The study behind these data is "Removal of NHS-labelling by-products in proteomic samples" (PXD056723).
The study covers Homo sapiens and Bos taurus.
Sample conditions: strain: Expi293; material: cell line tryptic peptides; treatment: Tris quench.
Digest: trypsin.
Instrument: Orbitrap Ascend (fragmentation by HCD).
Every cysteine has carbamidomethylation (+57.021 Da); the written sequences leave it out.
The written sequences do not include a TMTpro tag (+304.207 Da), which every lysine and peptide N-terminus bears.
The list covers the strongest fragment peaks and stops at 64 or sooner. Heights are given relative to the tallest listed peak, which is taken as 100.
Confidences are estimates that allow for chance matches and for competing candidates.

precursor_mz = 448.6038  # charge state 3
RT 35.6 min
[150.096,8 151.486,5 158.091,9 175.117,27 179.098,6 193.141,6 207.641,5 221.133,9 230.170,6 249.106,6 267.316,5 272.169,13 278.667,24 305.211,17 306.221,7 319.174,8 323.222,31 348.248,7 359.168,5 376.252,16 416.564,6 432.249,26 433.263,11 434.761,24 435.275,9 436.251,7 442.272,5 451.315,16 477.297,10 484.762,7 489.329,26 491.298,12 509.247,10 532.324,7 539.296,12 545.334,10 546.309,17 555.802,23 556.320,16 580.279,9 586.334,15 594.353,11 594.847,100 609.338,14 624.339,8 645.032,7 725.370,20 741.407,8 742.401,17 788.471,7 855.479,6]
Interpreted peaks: 175.117 y1 | 272.169 y2 | 556.320 y4 | 278.667 y4^2 | 742.401 y6 | 855.479 y7 | 376.252 b1 | 489.329 b2 | 788.471 b5 | 158.091 y1-NH3 | 539.296 y4-NH3 | 725.370 y6-NH3 | 348.248 a1 | 305.211 tag ion
Putative peptide: AILGEQRPR
Confidence: 99%
Modified residues: only the fixed ones | Monoisotopic mass: 1342.8006 Da | Precursor mass error: -8.2 ppm | Intensity explained: 31% | Cleavages seen: 6 of 8 | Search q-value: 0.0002 | Species: Homo sapiens | Precursor neutral mass: 1342.790 Da